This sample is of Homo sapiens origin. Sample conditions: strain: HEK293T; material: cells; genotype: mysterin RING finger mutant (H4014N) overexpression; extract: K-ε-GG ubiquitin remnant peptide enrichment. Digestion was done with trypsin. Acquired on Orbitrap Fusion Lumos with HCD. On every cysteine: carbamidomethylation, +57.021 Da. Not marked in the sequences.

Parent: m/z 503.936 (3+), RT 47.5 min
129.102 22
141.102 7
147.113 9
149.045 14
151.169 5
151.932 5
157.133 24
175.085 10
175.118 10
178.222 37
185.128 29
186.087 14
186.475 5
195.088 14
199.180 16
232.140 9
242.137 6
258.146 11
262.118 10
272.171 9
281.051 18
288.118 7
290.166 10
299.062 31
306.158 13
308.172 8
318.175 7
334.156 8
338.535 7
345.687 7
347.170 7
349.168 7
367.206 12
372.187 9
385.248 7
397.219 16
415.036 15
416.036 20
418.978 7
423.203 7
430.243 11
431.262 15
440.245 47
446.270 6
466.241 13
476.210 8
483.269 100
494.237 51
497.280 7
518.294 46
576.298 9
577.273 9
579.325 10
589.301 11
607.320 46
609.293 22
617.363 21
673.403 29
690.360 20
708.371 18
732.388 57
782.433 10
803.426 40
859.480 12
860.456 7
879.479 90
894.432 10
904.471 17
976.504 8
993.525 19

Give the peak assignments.
175.118: y1 +R; 272.171: y2 +P; 483.269: y4 +PN; 242.137: y4²⁺; 782.433: y6 +GK[GG]; 879.479: y7 +P; 440.245: y7²⁺; 993.525: y8 +N; 185.128: b2 +LA; 466.241: y4-NH3; 708.371: y5-NH3; 976.504: y8-NH3; 157.133: a2; 397.219: PGK[GG] internal

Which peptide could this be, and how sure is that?
1. LAANFNPGK[GG]PNPR: near certain, 99%

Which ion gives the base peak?
m/z 483.269 corresponds to y4, i.e. the last 4 residues (PNPR), charge 1+.